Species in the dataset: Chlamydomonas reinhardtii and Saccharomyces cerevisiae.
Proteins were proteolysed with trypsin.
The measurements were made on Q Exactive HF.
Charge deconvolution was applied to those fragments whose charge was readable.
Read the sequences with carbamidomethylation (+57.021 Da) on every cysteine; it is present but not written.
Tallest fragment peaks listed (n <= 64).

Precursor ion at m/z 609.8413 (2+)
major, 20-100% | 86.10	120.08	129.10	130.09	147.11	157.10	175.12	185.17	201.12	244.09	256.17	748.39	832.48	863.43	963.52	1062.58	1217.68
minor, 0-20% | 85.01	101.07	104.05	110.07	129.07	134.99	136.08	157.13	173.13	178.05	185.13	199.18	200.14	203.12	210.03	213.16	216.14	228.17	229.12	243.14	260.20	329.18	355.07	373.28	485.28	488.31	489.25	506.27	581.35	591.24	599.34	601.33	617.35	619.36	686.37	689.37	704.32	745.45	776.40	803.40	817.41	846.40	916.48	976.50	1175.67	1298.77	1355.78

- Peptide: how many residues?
  The peptide has 10 residues.

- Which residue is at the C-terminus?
  K = lysine.

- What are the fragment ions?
  m/z 147.11: y1
m/z 260.20: y2
m/z 373.28: y3
m/z 488.31: y4
m/z 617.35: y5
m/z 745.45: y6
m/z 832.48: y7
m/z 963.52: y8
m/z 1062.58: y9
m/z 157.10: b1
m/z 256.17: b2
m/z 846.40: b7
m/z 130.09: y1-NH3
m/z 599.34: y5-H2O
m/z 129.10: a1
m/z 228.17: a2
m/z 601.33: parent-NH3²⁺
m/z 201.12: DL-CO internal
m/z 216.14: SK internal
m/z 229.12: DL internal
m/z 86.10: imm L/I
m/z 104.05: imm M

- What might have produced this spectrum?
    [+43.0058]-LVMSKEDLLK | 0.90